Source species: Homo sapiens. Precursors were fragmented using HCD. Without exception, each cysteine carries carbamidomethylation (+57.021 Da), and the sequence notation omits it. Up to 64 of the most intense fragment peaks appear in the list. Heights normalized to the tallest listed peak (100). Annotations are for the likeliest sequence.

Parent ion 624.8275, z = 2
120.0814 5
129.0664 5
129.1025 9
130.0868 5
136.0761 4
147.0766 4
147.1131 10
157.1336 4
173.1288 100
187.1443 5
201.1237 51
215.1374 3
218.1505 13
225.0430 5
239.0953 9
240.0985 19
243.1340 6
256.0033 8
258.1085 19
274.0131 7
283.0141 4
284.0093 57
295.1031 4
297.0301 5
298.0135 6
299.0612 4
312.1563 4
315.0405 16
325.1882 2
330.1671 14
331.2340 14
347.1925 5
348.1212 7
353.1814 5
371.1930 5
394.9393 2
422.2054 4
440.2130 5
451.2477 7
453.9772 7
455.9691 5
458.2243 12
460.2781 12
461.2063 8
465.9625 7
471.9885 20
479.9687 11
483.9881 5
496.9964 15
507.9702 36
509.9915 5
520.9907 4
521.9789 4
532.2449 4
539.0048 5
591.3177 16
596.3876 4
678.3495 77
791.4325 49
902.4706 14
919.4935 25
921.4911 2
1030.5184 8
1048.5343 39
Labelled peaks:
ion	m/z
y1-H2O	129.1025
y1-NH3	130.0868
y1	147.1131
a2	173.1288
b2	201.1237
LE-CO internal	215.1374
y2	218.1505
EQ-H2O internal	240.0985
LE internal	243.1340
EQ internal	258.1085
b3-H2O	312.1563
b3	330.1671
y3	331.2340
SME internal	348.1212
LEQ-H2O internal	353.1814
LEQ internal	371.1930
b4-H2O	440.2130
y8-H2O 2+	451.2477
b4	458.2243
y4	460.2781
ISME internal	461.2063
y5	591.3177
y6	678.3495
y7	791.4325
y8-NH3	902.4706
y8	919.4935
y9-H2O	1030.5184
y9	1048.5343
Peptide: SLEQISMELAK
Match confidence: high, 99%
Explained intensity: 65%
Bond coverage: 9 of 10
Source protein: Solute carrier family 2, facilitated glucose transporter member 12 (SLC2A12, Q8TD20)
Protein positions: 556-566
Measured neutral mass: 1247.640 Da
Stretches of unproven order: S1-L2